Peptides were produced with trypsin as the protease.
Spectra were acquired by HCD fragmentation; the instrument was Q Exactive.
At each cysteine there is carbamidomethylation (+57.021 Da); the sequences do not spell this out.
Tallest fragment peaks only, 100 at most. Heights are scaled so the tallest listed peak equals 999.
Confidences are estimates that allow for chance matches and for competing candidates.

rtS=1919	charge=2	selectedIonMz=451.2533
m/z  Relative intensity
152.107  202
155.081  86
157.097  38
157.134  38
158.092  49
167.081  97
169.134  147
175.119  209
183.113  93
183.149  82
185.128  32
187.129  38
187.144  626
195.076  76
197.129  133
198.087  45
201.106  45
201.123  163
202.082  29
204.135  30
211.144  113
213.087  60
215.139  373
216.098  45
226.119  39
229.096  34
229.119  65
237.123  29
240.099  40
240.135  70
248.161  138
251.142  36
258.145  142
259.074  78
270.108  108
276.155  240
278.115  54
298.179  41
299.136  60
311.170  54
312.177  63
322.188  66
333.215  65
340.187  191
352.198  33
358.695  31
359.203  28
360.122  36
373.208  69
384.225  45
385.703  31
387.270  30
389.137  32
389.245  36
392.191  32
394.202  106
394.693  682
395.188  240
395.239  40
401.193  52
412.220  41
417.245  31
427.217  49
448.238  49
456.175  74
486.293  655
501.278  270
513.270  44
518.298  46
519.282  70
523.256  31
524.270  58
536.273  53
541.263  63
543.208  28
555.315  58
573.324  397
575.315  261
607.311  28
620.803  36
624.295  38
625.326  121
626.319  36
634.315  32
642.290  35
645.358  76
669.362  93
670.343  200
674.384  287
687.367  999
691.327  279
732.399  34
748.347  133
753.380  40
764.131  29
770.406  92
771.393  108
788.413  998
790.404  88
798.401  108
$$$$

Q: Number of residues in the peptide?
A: The peptide has 8 residues.

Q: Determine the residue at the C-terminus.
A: Lysine, written K.

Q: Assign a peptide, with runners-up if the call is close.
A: LTNSPIEK (0.99)

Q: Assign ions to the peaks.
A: y2 +EK (276.155); y4 +PI (486.293); y5 +S (573.324); y6 +N (687.367); y7 +T (788.413); b2 +LT (215.139); b5 +NSP (513.270); y2-H2O (258.145); y5-H2O (555.315); y6-H2O (669.362); y6-NH3 (670.343); y7-H2O (770.406); y7-NH3 (771.393); y7-H2O^2+ (385.703); b2-H2O (197.129); b3-H2O (311.170); a2 (187.144); internal-PI-CO (183.149); internal-TN-H2O (198.087); internal-NS (202.082); internal-PI (211.144); internal-TN (216.098); internal-NSP (299.136); internal-PIE (340.187); internal-NSPI (412.220); internal-SPIE (427.217)

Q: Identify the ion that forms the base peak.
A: You are looking at y6 at m/z 687.367, which corresponds to the last 6 residues (NSPIEK), charge 1+.

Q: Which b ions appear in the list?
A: b2 and b5.

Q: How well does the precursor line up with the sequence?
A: The error is +0.4 ppm, given a calculated m/z of 451.2531.

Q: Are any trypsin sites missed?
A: Zero missed sites.